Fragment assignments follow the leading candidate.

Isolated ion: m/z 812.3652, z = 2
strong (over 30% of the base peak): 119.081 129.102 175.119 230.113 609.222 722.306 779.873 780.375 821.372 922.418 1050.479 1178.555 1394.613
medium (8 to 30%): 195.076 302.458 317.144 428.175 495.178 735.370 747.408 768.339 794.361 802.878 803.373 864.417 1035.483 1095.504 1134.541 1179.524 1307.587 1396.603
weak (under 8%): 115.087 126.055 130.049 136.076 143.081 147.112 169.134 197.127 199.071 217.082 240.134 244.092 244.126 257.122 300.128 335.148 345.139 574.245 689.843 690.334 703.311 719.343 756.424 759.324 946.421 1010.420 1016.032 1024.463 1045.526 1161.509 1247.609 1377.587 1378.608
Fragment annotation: 175.119 is y1, 199.071 is int SE-18, 217.082 is int SE, 230.113 is b2, 257.122 is int QQ, 317.144 is b3, 335.148 is y2, 345.139 is int QSE, 428.175 is b4-18, 495.178 is y3, 574.245 is b5, 609.222 is y4, 722.306 is y5, 821.372 is y6, 922.418 is y7, 1050.479 is y8, 1161.509 is y9-17, 1307.587 is y10, 1377.587 is y11-17, 1394.613 is y11
Match: TQSEQQTVLNC[Carbamidomethyl]C[Carbamidomethyl]R, 99%
Error: +1.1 ppm | Bonds covered: 10 of 12 | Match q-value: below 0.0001 | Organism: Nasonia vitripennis | Measured neutral mass: 1622.716 Da | Order taken from the database: T1-Q2, E4-Q5

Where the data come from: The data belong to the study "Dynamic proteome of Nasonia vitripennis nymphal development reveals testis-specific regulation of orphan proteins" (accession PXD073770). The material is from Nasonia vitripennis. Protease: trypsin. Which instrument? Q Exactive HF.